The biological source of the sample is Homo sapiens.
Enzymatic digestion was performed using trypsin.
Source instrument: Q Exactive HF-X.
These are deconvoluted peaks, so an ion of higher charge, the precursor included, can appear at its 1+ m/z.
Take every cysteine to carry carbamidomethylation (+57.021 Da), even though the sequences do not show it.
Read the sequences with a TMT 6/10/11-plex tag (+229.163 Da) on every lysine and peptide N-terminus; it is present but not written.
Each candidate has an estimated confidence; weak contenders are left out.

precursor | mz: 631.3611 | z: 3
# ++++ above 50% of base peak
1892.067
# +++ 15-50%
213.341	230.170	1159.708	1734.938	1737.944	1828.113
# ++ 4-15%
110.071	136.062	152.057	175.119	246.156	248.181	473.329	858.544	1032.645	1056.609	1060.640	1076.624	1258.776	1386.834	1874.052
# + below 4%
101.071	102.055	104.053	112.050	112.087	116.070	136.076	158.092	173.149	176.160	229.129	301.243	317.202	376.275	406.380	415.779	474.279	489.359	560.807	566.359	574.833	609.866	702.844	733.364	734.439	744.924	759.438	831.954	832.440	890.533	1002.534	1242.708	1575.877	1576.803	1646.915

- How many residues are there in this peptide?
  Residues: 13.

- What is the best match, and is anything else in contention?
  - SSKEGLVVQMEAR	almost certain, 99%

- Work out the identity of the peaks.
  101.071 imm Q, 102.055 imm E, 104.053 imm M, 112.087 imm R-NH3, 158.092 y1-NH3, 175.119 y1, 229.129 y2-NH3, 230.170 tag ion, 246.156 y2, 317.202 b1, 474.279 b5^2, 733.364 y6, 744.924 y11^2, 759.438 b10^2, 832.440 y7, 890.533 b4, 1002.534 y9, 1032.645 a6, 1060.640 b6, 1159.708 b7, 1258.776 b8, 1386.834 b9, 1575.877 y12, 1646.915 b11, 1892.067 precursor

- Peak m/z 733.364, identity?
  The peak at m/z 733.364 comes from y6, that is, the last 6 residues (VQMEAR), charge 1+.

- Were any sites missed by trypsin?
  1 left uncut: after K3.